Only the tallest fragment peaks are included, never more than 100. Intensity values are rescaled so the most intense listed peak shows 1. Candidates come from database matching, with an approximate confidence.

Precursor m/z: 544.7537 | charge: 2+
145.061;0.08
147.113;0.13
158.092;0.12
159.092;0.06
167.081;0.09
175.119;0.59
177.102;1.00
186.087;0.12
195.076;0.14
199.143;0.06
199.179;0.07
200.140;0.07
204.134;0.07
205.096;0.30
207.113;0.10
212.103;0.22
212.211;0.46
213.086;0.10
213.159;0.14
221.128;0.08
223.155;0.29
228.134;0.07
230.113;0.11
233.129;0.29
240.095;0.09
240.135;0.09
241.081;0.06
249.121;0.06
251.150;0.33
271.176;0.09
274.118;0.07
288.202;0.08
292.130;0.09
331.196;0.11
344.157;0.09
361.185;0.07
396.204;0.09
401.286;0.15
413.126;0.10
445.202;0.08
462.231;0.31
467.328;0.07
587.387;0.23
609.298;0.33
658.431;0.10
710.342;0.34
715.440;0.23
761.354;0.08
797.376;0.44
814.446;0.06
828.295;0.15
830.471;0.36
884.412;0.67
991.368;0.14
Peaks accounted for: {"175.12": "y1 +R", "361.19": "y3 +GE", "462.23": "y4 +T", "609.30": "y5 +F", "710.34": "y6 +T", "797.38": "y7 +S", "884.41": "y8 +S", "205.10": "b2 +GF", "292.13": "b3 +S", "158.09": "y1-NH3", "344.16": "y3-NH3", "445.20": "y4-NH3", "274.12": "b3-H2O", "177.10": "a2", "221.13": "internal-TF-CO", "249.12": "internal-TF"}
Proposed sequence: GFSSTFTGER
Chance of being right: 0.99
Competing matches: n/a
Modifications: none; Molecular formula: C47H69N13O17; Precursor error: -0.5 ppm; Share of listed intensity explained: 47%; Bond coverage: 7 of 9; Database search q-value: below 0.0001; Residues whose order the peaks leave open: G1-F2, G8-E9

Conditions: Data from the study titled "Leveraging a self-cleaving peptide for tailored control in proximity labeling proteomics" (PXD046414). Organism: Homo sapiens. Experimental condition: material: cells; extract: streptavidin pull-down of biotinylated proteins. The protease used was trypsin. Note that the instrument was Q Exactive HF. The software merged each recognised isotope cluster into one peak at charge 1.